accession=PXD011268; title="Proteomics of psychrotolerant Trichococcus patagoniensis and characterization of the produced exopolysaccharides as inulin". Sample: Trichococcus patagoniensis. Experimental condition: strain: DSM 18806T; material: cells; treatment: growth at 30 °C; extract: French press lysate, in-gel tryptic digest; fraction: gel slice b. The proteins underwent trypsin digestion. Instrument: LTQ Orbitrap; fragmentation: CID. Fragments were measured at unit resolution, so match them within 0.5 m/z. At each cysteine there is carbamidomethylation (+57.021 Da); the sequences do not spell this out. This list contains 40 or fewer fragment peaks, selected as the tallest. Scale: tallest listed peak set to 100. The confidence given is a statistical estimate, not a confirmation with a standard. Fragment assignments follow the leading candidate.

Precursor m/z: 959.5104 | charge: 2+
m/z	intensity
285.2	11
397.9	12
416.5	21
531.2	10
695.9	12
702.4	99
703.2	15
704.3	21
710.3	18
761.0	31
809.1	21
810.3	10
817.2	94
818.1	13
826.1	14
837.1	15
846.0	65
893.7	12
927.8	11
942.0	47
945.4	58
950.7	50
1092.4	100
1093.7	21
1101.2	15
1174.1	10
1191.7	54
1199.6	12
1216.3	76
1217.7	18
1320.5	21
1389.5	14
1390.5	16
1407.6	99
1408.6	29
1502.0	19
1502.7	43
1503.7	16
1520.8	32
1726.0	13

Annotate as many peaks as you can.
416.5 y3, 531.2 y4, 702.4 y6, 817.2 y7, 945.4 y8, 1092.4 y9, 1191.7 y10, 1320.5 y11, 1407.6 y12, 704.3 y12++, 1520.8 y13, 761.0 y13++, 846.0 y15++, 285.2 b3, 1216.3 b11, 1502.7 b14, 1389.5 y12-H2O, 1390.5 y12-NH3, 837.1 y15-H2O++, 710.3 b7-NH3, 1199.6 b11-NH3, 1726.0 b16-H2O, 950.7 parent-H2O++, 703.2 y6 M+1, 818.1 y7 M+1, 1408.6 y12 M+1, 1503.7 b14 M+1

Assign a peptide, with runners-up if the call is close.
NLGLISEVFKDGNDLQR
Confidence in the match: 99%

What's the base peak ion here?
The peak at m/z 1092.4 is the ion y9, which here means the last 9 residues (FKDGNDLQR), charge 1+.